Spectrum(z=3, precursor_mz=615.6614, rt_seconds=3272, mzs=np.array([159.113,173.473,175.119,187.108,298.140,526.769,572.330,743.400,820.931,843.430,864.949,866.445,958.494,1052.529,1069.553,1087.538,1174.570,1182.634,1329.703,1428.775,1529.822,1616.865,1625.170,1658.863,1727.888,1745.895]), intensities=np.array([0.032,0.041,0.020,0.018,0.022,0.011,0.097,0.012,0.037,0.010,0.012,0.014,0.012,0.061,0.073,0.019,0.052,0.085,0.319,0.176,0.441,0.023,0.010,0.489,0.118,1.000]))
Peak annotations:
159.113: a2
175.119: y1
187.108: b2
298.140: b3-H2O
526.769: y8-NH3++
572.330: y4
820.931: y13-H2O++
1052.529: y8-NH3
1069.553: y8
1182.634: y9
1329.703: y10
1428.775: y11
1529.822: y12
1658.863: y13
1727.888: y14-H2O
1745.895: y14
Ranking:
1) VSETVFLPREDHLFR (99%)
PTMs: none
Precursor mass error: +2.3 ppm
Intensity explained: 94%
Bond coverage: 9 of 14
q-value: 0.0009
Protein match: HLA class II histocompatibility antigen, DR alpha chain (HLA-DRA, P01903)
Neutral mass: 1843.962 Da
Residues whose order the peaks leave open: P8-D11, H12-F14

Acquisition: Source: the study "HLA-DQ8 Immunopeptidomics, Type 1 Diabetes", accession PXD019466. Species: Homo sapiens. Recorded for this sample: material: B lymphoblastoid cells (EBV-transformed), HLA-DQ8 immunopurified peptides; extract: anti-HLA-DQ immunoaffinity, acid elution. The spectra come from peptides that were not subjected to protease digestion. Acquired on Orbitrap Fusion.